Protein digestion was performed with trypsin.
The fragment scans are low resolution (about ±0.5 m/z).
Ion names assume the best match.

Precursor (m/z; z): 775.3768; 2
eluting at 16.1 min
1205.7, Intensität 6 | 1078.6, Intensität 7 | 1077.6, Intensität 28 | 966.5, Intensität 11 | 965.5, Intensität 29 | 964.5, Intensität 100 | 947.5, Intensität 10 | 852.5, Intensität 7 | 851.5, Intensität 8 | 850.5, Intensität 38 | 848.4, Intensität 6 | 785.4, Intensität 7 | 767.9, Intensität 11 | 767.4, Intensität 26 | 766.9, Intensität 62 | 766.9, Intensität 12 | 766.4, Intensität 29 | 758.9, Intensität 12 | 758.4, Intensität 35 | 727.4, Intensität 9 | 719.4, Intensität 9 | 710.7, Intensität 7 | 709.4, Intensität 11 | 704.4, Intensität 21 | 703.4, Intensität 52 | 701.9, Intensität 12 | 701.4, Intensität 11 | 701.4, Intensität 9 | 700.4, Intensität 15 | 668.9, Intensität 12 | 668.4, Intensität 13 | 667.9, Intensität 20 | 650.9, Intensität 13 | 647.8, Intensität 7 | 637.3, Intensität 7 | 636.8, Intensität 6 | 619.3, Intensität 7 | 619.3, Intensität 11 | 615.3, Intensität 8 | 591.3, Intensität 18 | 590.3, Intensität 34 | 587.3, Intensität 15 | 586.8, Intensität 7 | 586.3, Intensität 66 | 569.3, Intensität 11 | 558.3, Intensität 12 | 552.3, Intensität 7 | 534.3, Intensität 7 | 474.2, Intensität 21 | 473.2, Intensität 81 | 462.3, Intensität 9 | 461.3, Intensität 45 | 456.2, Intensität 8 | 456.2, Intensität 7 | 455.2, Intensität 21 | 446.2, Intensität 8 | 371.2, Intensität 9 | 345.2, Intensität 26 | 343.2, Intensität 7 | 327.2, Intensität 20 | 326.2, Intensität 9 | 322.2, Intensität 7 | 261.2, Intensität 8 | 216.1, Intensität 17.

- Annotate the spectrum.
  216.1 b2, 327.2 b3-H2O, 343.2 y6-H2O²⁺, 345.2 b3, 455.2 b4-H2O, 461.3 y4, 462.3 y4 iso1, 473.2 b4, 474.2 b4 iso1, 558.3 a5, 569.3 b5-NH3, 586.3 b5, 590.3 y5, 591.3 y5 iso1, 667.9 y11²⁺, 700.4 b6, 703.4 y6, 704.4 y6 iso1, 766.4 parent-H2O²⁺, 850.5 y7, 851.5 y7 iso1, 947.5 y8-NH3, 964.5 y8, 965.5 y8 iso1, 1077.6 y9, 1078.6 y9 iso1, 1205.7 y10

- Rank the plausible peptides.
  NTEQINFLENEAK (confidence 0.99)